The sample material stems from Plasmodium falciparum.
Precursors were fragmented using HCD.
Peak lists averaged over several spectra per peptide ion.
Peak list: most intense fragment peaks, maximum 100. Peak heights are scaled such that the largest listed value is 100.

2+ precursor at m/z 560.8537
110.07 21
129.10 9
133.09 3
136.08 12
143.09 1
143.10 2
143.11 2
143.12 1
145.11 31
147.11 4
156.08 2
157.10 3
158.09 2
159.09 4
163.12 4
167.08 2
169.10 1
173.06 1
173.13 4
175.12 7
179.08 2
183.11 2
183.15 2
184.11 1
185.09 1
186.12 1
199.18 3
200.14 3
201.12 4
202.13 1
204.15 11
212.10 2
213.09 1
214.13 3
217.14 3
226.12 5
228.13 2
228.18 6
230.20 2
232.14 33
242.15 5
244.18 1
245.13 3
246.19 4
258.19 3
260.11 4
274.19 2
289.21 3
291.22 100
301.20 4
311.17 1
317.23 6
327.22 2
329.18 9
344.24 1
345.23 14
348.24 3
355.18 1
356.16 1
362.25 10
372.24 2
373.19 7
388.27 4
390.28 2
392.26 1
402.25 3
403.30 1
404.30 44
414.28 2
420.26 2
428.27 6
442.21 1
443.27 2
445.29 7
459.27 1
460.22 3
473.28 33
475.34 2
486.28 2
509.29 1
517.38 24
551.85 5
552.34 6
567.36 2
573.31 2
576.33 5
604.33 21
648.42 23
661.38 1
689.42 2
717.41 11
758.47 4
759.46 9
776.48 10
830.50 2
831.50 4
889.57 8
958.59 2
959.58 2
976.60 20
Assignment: (+144.10)-SIQMLIK(+144.10)
Certainty: confident
Mods: an iTRAQ 4-plex tag on the N-terminus and an iTRAQ 4-plex tag on K7
Elemental formula: C45[13C]6H93N11[15N]2O12S
Intensity explained: 65%
Residues the ladder does not order: none
Peaks accounted for: 145.11 is whole tag | 204.15 is a1 | 217.14 is int. ML-CO | 232.14 is b1 | 242.15 is int. IQ | 245.13 is int. ML | 260.11 is int. QM | 274.19 is y1-NH3 | 291.22 is y1 | 317.23 is a2 | 327.22 is b2-H2O | 345.23 is b2 | 373.19 is int. IQM | 404.30 is y2 | 445.29 is y6 2+ | 473.28 is b3 | 486.28 is int. IQML | 517.38 is y3 | 551.85 is parent-H2O 2+ | 552.34 is parent-NH3 2+ | 576.33 is a4 | 604.33 is b4 | 648.42 is y4 | 689.42 is a5 | 717.41 is b5 | 759.46 is y5-NH3 | 776.48 is y5 | 830.50 is b6 | 889.57 is y6